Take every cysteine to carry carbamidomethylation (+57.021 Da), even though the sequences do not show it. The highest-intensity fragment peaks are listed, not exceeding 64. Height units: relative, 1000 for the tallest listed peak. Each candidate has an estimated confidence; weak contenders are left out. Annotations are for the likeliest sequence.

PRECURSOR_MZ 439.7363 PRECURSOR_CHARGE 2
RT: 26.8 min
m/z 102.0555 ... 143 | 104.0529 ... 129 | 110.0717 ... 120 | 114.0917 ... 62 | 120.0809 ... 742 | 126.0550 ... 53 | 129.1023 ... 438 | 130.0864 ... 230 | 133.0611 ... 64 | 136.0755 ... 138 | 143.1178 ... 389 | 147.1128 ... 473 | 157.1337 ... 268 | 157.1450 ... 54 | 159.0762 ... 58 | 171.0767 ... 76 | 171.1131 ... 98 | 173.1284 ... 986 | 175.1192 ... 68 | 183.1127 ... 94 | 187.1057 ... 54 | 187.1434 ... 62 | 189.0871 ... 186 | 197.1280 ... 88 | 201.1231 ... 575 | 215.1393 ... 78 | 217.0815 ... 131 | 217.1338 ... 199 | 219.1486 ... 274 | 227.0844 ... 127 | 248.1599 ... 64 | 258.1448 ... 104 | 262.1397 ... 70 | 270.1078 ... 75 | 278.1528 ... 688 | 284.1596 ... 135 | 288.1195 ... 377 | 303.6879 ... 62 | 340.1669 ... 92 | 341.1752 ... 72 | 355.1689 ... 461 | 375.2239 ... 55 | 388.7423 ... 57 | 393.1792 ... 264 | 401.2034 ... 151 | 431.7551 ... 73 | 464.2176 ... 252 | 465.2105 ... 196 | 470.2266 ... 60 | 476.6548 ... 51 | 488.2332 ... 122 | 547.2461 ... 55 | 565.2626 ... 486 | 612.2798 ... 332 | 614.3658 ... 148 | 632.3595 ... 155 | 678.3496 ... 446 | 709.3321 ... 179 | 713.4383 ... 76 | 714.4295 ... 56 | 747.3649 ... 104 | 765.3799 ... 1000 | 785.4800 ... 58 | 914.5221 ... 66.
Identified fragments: 147.1128 y1 +K, 278.1528 y2 +M, 393.1792 y3 +D, 464.2176 y4 +A, 565.2626 y5 +T, 678.3496 y6 +L, 765.3799 y7 +S, 201.1231 b2 +IS, 129.1023 y1-H2O, 130.0864 y1-NH3, 747.3649 y7-H2O, 183.1127 b2-H2O, 173.1284 a2, 187.1434 int LT-CO, 197.1280 int LT-H2O, 215.1393 int LT, 270.1078 int TAD-H2O, 288.1195 int TAD, 401.2034 int LTAD, 104.0529 immonium M
Best candidate: ISLTADMK 0.99
Mods: none; Backbone bonds with an ion: 7 of 7; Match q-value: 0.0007; Observed mass: 877.458 Da; Residues the ladder does not order: none

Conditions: The proteins underwent trypsin digestion. Acquisition: HCD on Q Exactive HF.